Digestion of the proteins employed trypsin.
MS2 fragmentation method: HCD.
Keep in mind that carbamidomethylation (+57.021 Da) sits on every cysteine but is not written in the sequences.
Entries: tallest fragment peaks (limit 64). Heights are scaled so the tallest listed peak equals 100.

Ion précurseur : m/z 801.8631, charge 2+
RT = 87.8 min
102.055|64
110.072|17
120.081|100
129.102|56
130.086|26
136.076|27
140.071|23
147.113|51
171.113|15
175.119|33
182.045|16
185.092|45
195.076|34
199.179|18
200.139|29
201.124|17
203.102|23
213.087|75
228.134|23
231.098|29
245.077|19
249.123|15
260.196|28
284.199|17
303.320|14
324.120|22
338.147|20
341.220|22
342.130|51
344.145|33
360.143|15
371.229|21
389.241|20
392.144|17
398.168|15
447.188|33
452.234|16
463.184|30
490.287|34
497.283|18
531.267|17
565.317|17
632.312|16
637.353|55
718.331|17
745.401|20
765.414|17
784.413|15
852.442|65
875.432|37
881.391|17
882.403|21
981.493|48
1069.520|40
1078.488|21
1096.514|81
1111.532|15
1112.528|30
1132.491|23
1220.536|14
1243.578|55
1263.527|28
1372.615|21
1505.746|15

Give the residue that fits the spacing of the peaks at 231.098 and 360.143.
Peak-to-peak difference 129.045; matches glutamate (E), residue mass 129.043.

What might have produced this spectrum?
ETEFDESQFTEIK
Certainty: very high, 99%

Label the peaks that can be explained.
* 120.081 = immonium F
* 1096.514 = y9
* 213.087 = b2-H2O
* 852.442 = y7
* 102.055 = a1
* 129.102 = y1-H2O
* 637.353 = y5
* 1243.578 = y10
* 342.130 = b3-H2O
* 147.113 = y1
* 981.493 = y8
* 490.287 = y4
* 231.098 = b2
* 260.196 = y2
* 130.086 = y1-NH3
* 203.102 = a2
* 371.229 = y3-H2O
* 1078.488 = y9-H2O
* 1372.615 = y11
* 389.241 = y3
* 245.077 = internal DE
* 765.414 = y6
* 392.144 = internal EFD
* 249.123 = internal FT
* 360.143 = b3

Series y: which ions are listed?
y1, y2, y3, y4, y5, y6, y7, y8, y9, y10 and y11.

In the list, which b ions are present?
b2 and b3.

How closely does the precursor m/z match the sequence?
+1.2 ppm, based on a calculated m/z of 801.8621.

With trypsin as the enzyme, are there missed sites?
No, none.